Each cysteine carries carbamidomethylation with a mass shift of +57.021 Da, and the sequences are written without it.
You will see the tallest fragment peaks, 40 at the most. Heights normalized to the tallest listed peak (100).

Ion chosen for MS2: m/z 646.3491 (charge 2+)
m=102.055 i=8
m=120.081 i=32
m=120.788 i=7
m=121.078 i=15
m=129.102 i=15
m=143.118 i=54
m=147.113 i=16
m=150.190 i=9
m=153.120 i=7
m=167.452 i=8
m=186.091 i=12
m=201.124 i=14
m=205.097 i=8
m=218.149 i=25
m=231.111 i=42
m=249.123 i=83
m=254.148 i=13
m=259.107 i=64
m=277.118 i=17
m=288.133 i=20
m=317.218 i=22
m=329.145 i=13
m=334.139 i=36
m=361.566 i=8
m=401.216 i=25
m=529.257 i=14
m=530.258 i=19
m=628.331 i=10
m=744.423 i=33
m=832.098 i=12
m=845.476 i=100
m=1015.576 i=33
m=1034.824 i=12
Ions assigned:
102.055 → a1+
120.081 → F immonium
129.102 → y1-H2O+
147.113 → y1+
201.124 → y2-NH3+
205.097 → internal FG
218.149 → y2+
249.123 → a2+
259.107 → b2-H2O+
277.118 → b2+
317.218 → y3+
329.145 → internal VDN
334.139 → b3+
530.258 → b5-H2O+
628.331 → y6-NH3+
744.423 → y7+
845.476 → y8+
1015.576 → y10+
Proposed peptide: EFGITVDNVVAK, probability 0.99
Mods: none
Calculated mass: 1290.6820 Da
Share of listed intensity explained: 68%
Backbone bonds with an ion: 7 of 11
Neutral mass: 1290.684 Da

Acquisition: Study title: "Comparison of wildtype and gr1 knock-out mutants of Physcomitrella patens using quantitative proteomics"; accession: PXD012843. The biological material was derived from Physcomitrium patens. The sample: material: protonema; treatment: low light; mixed genotypes: wild type background (plastid roGFP2 sensor line) and gr1 knockout. Proteolysis: trypsin. Fragmentation: HCD; instrument: Q Exactive.